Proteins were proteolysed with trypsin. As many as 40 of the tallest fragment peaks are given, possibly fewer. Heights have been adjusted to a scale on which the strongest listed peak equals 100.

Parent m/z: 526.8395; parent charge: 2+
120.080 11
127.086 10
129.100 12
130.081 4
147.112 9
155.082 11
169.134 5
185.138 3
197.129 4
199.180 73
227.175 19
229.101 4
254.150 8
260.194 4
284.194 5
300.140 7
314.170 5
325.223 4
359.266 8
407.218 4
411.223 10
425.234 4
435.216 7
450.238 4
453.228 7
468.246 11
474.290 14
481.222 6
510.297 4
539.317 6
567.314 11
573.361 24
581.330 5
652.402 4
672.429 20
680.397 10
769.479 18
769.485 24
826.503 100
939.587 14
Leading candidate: LLGPVVDVLK 99%
Modifications: none
Calculated mass: 1051.6641 Da
Share of listed intensity explained: 70%
Bond coverage: 9 of 9
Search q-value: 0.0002
Precursor neutral mass: 1051.664 Da
Order not fixed by the main ion series: none
Explained peaks: int. GP-CO = 127.09; y1 = 147.11; int. GP = 155.08; int. PV-CO = 169.13; int. PV = 197.13; a2 = 199.18; b2 = 227.18; int. GPV = 254.15; y2 = 260.19; b3 = 284.19; int. VVD = 314.17; y3 = 359.27; int. PVVD = 411.22; y4 = 474.29; y5 = 573.36; y6 = 672.43; y7 = 769.48; y8 = 826.50; y9 = 939.59